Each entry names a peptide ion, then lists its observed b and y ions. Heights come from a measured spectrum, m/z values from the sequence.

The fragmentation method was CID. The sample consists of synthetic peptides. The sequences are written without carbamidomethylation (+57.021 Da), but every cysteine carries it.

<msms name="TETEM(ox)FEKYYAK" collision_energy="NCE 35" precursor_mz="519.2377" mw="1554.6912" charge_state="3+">
<moz>147.113 191.110 218.150 231.098 272.642 332.145 336.689 381.213 461.188 474.745 506.718 544.277 548.263 588.250 608.223 612.784 663.308 669.782 672.372 705.300 727.829 755.292 801.414 884.334 948.483 1012.429 1095.518 1175.493</moz>
<ab>1 1 1 9 1 1 1 1 1 1 1 1 2 1 1 5 100 1 1 1 5 1 1 1 1 1 1 1</ab>
<label>"y_1" "y_3^2" "y_2" "b_2" "y_4^2" "b_3" "y_5^2" "y_3" "b_4" "y_7^2" "b_8^2" "y_4" "y_8^2" "b_9^2" "b_5" "y_9^2" "y_10^2" "b_10^2" "y_5" "b_11^2" "y_11^2" "b_6" "y_6" "b_7" "y_7" "b_8" "y_8" "b_9"</label>
</msms>

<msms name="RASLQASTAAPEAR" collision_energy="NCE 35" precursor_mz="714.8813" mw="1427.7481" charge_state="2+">
<moz>228.146 246.156 315.178 358.190 428.262 437.225 443.741 472.251 479.259 501.254 527.786 543.289 556.320 592.307 601.312 614.326 627.357 636.831 802.405 815.437 873.442 886.474 957.511 1001.501 1054.564 1114.585 1183.607 1201.617 1254.644 1272.654</moz>
<ab>2 43 2 1 2 3 1 8 1 1 1 6 4 1 1 4 5 1 6 5 8 9 51 4 3 3 100 4 16 9</ab>
<label>"b_2" "y_2" "b_3" "y_7^2" "b_4" "y_9^2" "b_9^2" "y_4" "b_10^2" "y_10^2" "b_11^2" "y_5" "b_5" "b_12^2" "y_12^2" "y_6" "b_6" "y_13^2" "y_8" "b_8" "y_9" "b_9" "b_10" "y_10" "b_11" "y_11" "b_12" "y_12" "b_13" "y_13"</label>
</msms>

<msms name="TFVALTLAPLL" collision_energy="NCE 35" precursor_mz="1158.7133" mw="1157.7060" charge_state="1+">
<moz>413.276 419.229 526.360 532.313 627.408 633.361 740.492 746.445 811.529 817.482 910.597 914.535 1027.619 1057.666</moz>
<ab>1 2 4 4 8 7 3 8 2 88 5 30 100 3</ab>
<label>"y_4" "b_4" "y_5" "b_5" "y_6" "b_6" "y_7" "b_7" "y_8" "b_8" "y_9" "b_9" "b_10" "y_10"</label>
</msms>

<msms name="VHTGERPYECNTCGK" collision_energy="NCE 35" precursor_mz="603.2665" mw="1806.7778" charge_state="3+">
<moz>198.106 204.134 233.110 237.135 262.627 290.131 338.182 340.677 364.165 389.204 395.204 434.668 465.213 470.735 516.200 524.246 564.726 579.255 615.272 680.347 735.809 739.286 777.400 786.333 802.833 831.343 854.862 868.329 940.464 1031.392 1128.445 1229.537 1343.580</moz>
<ab>1 1 2 24 1 3 6 1 9 1 2 3 3 2 7 13 56 15 3 4 38 6 64 100 6 11 4 1 1 3 2 1 1</ab>
<label>"b_4^2" "y_2" "y_4^2" "b_2" "b_5^2" "y_5^2" "b_3" "b_6^2" "y_3" "b_7^2" "b_4" "y_7^2" "y_4" "b_8^2" "y_8^2" "b_5" "y_9^2" "y_5" "b_10^2" "b_6" "y_12^2" "y_6" "b_7" "y_13^2" "b_13^2" "b_14^2" "y_14^2" "y_7" "b_8" "y_8" "y_9" "b_10" "b_11"</label>
</msms>

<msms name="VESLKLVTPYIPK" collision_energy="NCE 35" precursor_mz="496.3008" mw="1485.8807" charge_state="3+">
<moz>147.113 179.128 229.118 244.166 260.660 279.168 309.186 316.150 335.710 357.250 359.710 385.245 409.245 429.234 435.768 484.295 520.313 529.834 557.329 565.826 586.376 617.366 622.368 629.892 670.413 694.413 718.413 769.482 817.482 870.529 930.566 1130.646</moz>
<ab>1 1 17 7 1 1 24 1 1 2 10 5 1 3 10 17 3 3 2 1 2 33 1 100 4 15 11 4 2 6 1 1</ab>
<label>"y_1" "y_3^2" "b_2" "y_2" "y_4^2" "b_5^2" "y_5^2" "b_3" "b_6^2" "y_3" "y_6^2" "b_7^2" "y_7^2" "b_4" "b_8^2" "b_9^2" "y_4" "y_9^2" "b_5" "b_10^2" "y_10^2" "y_5" "b_11^2" "y_11^2" "b_6" "y_12^2" "y_6" "b_7" "y_7" "b_8" "y_8" "b_10"</label>
</msms>

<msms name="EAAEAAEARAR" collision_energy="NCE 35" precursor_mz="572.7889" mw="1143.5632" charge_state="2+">
<moz>175.119 201.087 246.156 272.124 301.672 337.191 372.709 401.167 402.257 437.230 472.749 473.294 508.268 543.241 602.337 672.284 673.374 743.321 744.411 873.454 899.422 944.491 970.459</moz>
<ab>8 19 9 23 1 3 72 4 3 5 21 62 100 8 9 6 14 1 11 5 8 2 17</ab>
<label>"y_1" "b_2" "y_2" "b_3" "y_5^2" "y_6^2" "y_7^2" "b_4" "y_3" "y_8^2" "y_9^2" "y_4" "y_10^2" "b_6" "y_5" "b_7" "y_6" "b_8" "y_7" "y_8" "b_9" "y_9" "b_10"</label>
</msms>

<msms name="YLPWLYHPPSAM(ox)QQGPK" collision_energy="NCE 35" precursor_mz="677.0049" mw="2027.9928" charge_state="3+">
<moz>215.126 244.166 277.155 279.156 301.187 374.207 388.192 429.246 431.708 480.234 487.250 528.761 535.777 560.287 584.303 597.290 627.819 663.338 704.340 735.364 736.855 775.377 828.404 836.434 862.409 864.914 876.930 893.424 933.472 959.461 973.493 1056.514 1070.546 1167.599</moz>
<ab>1 1 7 1 1 1 1 1 1 1 1 3 1 1 2 2 1 1 1 5 1 1 6 3 1 1 100 2 1 1 1 1 1 1</ab>
<label>"y_4^2" "y_2" "b_2" "y_5^2" "y_3" "b_3" "y_7^2" "y_4" "y_8^2" "y_9^2" "b_7^2" "y_10^2" "b_8^2" "b_4" "b_9^2" "y_11^2" "b_10^2" "b_11^2" "y_6" "y_13^2" "b_12^2" "y_7" "y_14^2" "b_6" "y_8" "b_14^2" "y_15^2" "b_15^2" "y_16^2" "y_9" "b_7" "y_10" "b_8" "b_9"</label>
</msms>

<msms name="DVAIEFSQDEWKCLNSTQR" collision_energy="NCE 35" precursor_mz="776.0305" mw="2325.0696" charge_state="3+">
<moz>246.132 286.140 303.154 303.178 359.696 399.224 404.225 439.711 491.257 503.759 528.266 596.798 605.300 661.320 675.335 718.384 718.833 724.838 762.367 782.862 826.378 861.396 878.415 890.425 899.912 918.417 964.434 1005.452 1006.510 1056.494 1106.029 1134.495 1192.589 1320.574 1321.632 1448.669 1608.700 1651.749 1721.784</moz>
<ab>1 9 1 1 1 7 2 1 5 6 6 4 13 3 6 8 8 2 4 1 23 7 4 3 44 6 100 1 2 64 1 2 1 3 2 1 1 1 1</ab>
<label>"y_4^2" "b_3" "y_5^2" "y_2" "y_6^2" "b_4" "y_3" "y_7^2" "y_4" "y_8^2" "b_5" "y_9^2" "y_5" "y_10^2" "b_6" "y_6" "y_11^2" "b_12^2" "b_7" "y_12^2" "y_13^2" "b_14^2" "y_7" "b_8" "y_14^2" "b_15^2" "y_15^2" "b_9" "y_8" "y_17^2" "y_18^2" "b_10" "y_9" "b_11" "y_10" "b_12" "b_13" "y_13" "b_14"</label>
</msms>

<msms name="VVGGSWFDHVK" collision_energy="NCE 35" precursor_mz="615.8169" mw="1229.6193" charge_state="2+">
<moz>199.144 246.181 256.166 313.187 323.171 383.240 400.219 416.211 459.727 488.238 493.230 498.267 516.749 542.764 566.283 586.298 645.336 733.367 831.415 848.394 918.447 975.468 985.453 1032.490 1084.521 1131.558</moz>
<ab>14 9 4 3 1 8 5 5 3 6 11 10 96 5 32 7 18 2 20 9 11 8 10 100 15 2</ab>
<label>"b_2" "y_2" "b_3" "b_4" "y_5^2" "y_3" "b_5" "y_6^2" "y_7^2" "y_8^2" "b_9^2" "y_4" "y_9^2" "b_10^2" "y_10^2" "b_6" "y_5" "b_7" "y_6" "b_8" "y_7" "y_8" "b_9" "y_9" "b_10" "y_10"</label>
</msms>

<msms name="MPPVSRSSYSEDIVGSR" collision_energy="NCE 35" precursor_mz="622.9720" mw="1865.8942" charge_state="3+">
<moz>175.119 229.101 262.151 266.166 319.172 326.153 378.197 388.201 418.241 421.713 425.222 431.717 503.245 512.254 513.249 531.325 546.761 611.282 646.352 668.796 678.331 721.847 725.338 755.387 771.381 774.872 775.394 803.383 819.908 842.419 846.898 862.427 868.434 1005.482 1025.490 1092.514 1112.522 1199.554 1221.557 1336.584</moz>
<ab>1 2 1 1 2 2 1 1 4 1 1 1 3 2 2 4 16 21 4 3 2 6 4 2 2 3 5 5 100 3 2 2 22 1 1 1 1 1 1 1</ab>
<label>"y_1" "b_2" "y_2" "y_5^2" "y_3" "b_3" "b_7^2" "y_7^2" "y_4" "b_8^2" "b_4" "y_8^2" "b_9^2" "b_5" "y_9^2" "y_5" "b_10^2" "b_11^2" "y_6" "b_12^2" "y_12^2" "y_13^2" "b_13^2" "b_7" "y_14^2" "b_14^2" "y_7" "b_15^2" "y_15^2" "b_8" "b_16^2" "y_8" "y_16^2" "b_9" "y_9" "b_10" "y_10" "y_11" "b_11" "b_12"</label>
</msms>

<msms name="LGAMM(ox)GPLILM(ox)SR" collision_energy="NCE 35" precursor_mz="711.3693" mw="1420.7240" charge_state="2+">
<moz>242.150 262.151 373.190 409.186 423.249 451.760 520.226 522.270 525.278 577.247 590.798 626.317 635.354 654.827 674.300 748.439 787.384 845.491 900.468 902.513 1013.552 1049.548 1160.588 1180.589 1247.620 1251.626 1308.647</moz>
<ab>4 6 3 16 4 1 13 58 12 6 20 19 20 8 6 5 10 33 100 79 12 35 10 3 5 1 1</ab>
<label>"b_3" "y_2" "b_4" "y_3" "y_7^2" "y_8^2" "b_5" "y_4" "y_9^2" "b_6" "y_10^2" "y_11^2" "y_5" "y_12^2" "b_7" "y_6" "b_8" "y_7" "b_9" "y_8" "b_10" "y_9" "b_11" "y_10" "b_12" "y_11" "y_12"</label>
</msms>

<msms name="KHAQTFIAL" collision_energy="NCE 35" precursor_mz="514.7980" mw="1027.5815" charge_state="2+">
<moz>203.139 233.132 266.161 316.223 337.198 357.190 413.732 449.251 450.751 463.292 465.257 564.339 566.305 692.398 713.373 763.435 826.457 897.494 900.494</moz>
<ab>16 2 3 3 4 2 23 100 1 2 7 4 4 3 9 3 40 10 1</ab>
<label>"y_2" "b_4^2" "b_2" "y_3" "b_3" "b_6^2" "b_7^2" "b_8^2" "y_8^2" "y_4" "b_4" "y_5" "b_5" "y_6" "b_6" "y_7" "b_7" "b_8" "y_8"</label>
</msms>

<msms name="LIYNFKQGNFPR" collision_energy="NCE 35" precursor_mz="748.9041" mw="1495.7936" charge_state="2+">
<moz>227.175 272.172 390.226 390.239 419.240 423.733 454.255 497.267 504.282 533.283 554.288 590.305 613.322 635.820 651.350 692.362 718.363 779.445 846.458 907.504 964.525 993.526 1078.568 1107.569 1225.636 1270.633 1322.689 1383.717</moz>
<ab>3 10 3 3 10 2 1 5 5 4 16 41 1 100 14 12 64 4 44 14 2 24 5 19 7 17 1 1</ab>
<label>"b_2" "y_2" "b_6^2" "b_3" "y_3" "y_7^2" "b_7^2" "y_8^2" "b_4" "y_4" "y_9^2" "y_5" "b_10^2" "y_10^2" "b_5" "y_11^2" "y_6" "b_6" "y_7" "b_7" "b_8" "y_8" "b_9" "y_9" "b_10" "y_10" "b_11" "y_11"</label>
</msms>

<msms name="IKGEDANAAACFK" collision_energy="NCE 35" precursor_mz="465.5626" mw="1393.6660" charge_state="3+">
<moz>147.113 242.186 263.128 272.142 294.181 298.647 307.661 334.165 364.682 400.201 428.250 435.719 454.212 471.238 484.219 525.249 543.277 548.740 551.253 577.251 596.286 614.314 624.788 641.298 667.323 728.357 781.366 799.394 852.403 870.432 941.469 967.430</moz>
<ab>1 4 5 1 2 17 2 12 15 36 15 27 31 1 2 100 7 1 2 6 66 29 1 2 19 12 3 10 1 1 1 1</ab>
<label>"y_1" "b_2" "y_4^2" "b_5^2" "y_2" "y_5^2" "b_6^2" "y_6^2" "b_7^2" "b_8^2" "b_4" "b_9^2" "y_3" "b_10^2" "y_9^2" "y_4" "b_5" "y_10^2" "b_11^2" "y_11^2" "y_5" "b_6" "b_12^2" "y_12^2" "y_6" "b_7" "y_7" "b_8" "y_8" "b_9" "b_10" "y_9"</label>
</msms>